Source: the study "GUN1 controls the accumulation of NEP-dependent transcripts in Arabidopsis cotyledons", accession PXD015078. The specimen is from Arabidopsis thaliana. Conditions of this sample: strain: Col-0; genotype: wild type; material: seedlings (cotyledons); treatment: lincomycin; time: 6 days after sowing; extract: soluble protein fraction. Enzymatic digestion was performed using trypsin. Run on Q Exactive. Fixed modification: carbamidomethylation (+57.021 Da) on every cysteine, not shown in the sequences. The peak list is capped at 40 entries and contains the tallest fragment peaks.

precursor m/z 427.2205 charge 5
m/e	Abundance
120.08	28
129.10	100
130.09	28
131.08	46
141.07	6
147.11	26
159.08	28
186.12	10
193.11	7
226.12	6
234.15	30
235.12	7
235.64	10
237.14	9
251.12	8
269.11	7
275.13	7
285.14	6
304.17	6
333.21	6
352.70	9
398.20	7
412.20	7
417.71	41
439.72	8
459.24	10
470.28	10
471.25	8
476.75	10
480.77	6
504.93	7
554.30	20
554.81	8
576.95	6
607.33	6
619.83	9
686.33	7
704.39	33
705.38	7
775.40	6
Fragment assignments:
147.11 y1
234.15 y2
333.21 y3
470.28 y4
235.64 y4(2+)
607.33 y5
304.17 y5(2+)
704.39 y6
352.70 y6(2+)
480.77 y9(2+)
619.83 y11(2+)
459.24 y12(3+)
504.93 y13(3+)
159.08 b2
129.10 y1-H2O
130.09 y1-NH3
141.07 b2-H2O
131.08 a2
186.12 internal-GK
235.12 internal-PH
237.14 internal-HV
269.11 internal-HM
275.13 internal-HH
285.14 internal-FH
120.08 imm. F
Proposed peptide: ASADKFHHMFAGKPHHVSK (confidence 0.99)
PTMs: none; Chemical formula: C96H142N30O24S; Mass error: +6.0 ppm; Observed mass: 2131.066 Da